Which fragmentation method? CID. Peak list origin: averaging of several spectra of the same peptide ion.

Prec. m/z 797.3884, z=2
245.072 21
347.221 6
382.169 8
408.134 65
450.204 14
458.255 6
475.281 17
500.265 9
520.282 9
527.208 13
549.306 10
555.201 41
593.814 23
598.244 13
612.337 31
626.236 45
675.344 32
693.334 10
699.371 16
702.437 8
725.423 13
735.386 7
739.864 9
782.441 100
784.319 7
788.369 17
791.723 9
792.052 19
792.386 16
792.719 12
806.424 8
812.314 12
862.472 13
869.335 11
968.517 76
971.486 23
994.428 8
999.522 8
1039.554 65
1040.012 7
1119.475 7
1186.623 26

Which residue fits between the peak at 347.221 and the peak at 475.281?
Delta = 128.060; match: glutamine (Q) (residue mass 128.059).

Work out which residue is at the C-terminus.
K, that is, lysine.

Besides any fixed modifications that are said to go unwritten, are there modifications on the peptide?
Nope.

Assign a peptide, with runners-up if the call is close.
DEYFAWGLHQISK (prob. 99%)

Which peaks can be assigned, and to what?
[(245.072, "b2"), (347.221, "y3"), (382.169, "int. YFA"), (408.134, "b3"), (458.255, "y4-NH3"), (475.281, "y4"), (520.282, "y9++"), (527.208, "a4"), (555.201, "b4"), (593.814, "y10++"), (598.244, "a5"), (612.337, "y5"), (626.236, "b5"), (675.344, "y11++"), (725.423, "y6"), (739.864, "y12++"), (782.441, "y7"), (784.319, "a6"), (788.369, "precursor-H2O++"), (812.314, "b6"), (869.335, "b7"), (968.517, "y8"), (1039.554, "y9"), (1119.475, "b9"), (1186.623, "y10")]

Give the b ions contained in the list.
b2, b3, b4, b5, b6, b7 and b9.

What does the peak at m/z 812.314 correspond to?
m/z 812.314 is assigned as b6, that is, the first 6 residues (DEYFAW), charge 1+.

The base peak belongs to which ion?
m/z 782.441 is labelled y7, which refers to the last 7 residues (GLHQISK), charge 1+.

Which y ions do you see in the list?
y3, y4, y5, y6, y7, y8, y9, y10, y11 and y12.